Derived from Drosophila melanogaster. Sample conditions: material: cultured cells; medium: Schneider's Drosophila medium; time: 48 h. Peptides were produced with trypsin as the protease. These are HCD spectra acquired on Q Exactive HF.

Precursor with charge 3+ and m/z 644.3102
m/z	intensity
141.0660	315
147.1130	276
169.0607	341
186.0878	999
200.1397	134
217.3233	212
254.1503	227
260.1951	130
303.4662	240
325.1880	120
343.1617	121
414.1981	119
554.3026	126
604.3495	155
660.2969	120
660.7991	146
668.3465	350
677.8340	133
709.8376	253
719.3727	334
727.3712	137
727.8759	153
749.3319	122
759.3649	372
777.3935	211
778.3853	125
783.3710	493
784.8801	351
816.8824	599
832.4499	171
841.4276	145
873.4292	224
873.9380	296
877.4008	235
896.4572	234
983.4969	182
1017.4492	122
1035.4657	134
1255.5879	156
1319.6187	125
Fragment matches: 147.11 (y1+ +K), 260.20 (y2+ +I), 554.30 (y4+ +FM(ox)), 668.35 (y5+ +N), 783.37 (y6+ +D), 896.46 (y7+ +I), 983.50 (y8+ +S), 660.30 (y11++ +D(na)QA), 709.84 (y12++ +V), 759.36 (y13++ +V), 816.88 (y14++ +D), 873.43 (y15++ +L), 186.09 (b2+ +AN), 414.20 (b4+ +LD), 749.33 (b7+ +VVD(na)), 877.40 (b8+ +Q), 1035.47 (b10+ +AS), 604.35 (y5-CH4SO+), 719.37 (y6-CH4SO+), 1255.59 (y11-CH4SO+), 677.83 (y12-CH4SO++), 727.37 (y13-CH4SO++), 784.88 (y14-CH4SO++), 841.43 (y15-CH4SO++), 169.06 (b2-NH3+), 1017.45 (b10-H2O+), 343.16 (NLD internal), 660.80 (y11++ M+1), 727.88 (y13-CH4SO++ M+1), 873.94 (y15++ M+1)
Match: ANLDVVDQASIDNFM(ox)IK with a sodium ion in place of a proton (+21.982 Da); the site is not settled (confidence 0.90)
From protein: Enolase (Eno, P15007); Measured neutral mass: 1929.909 Da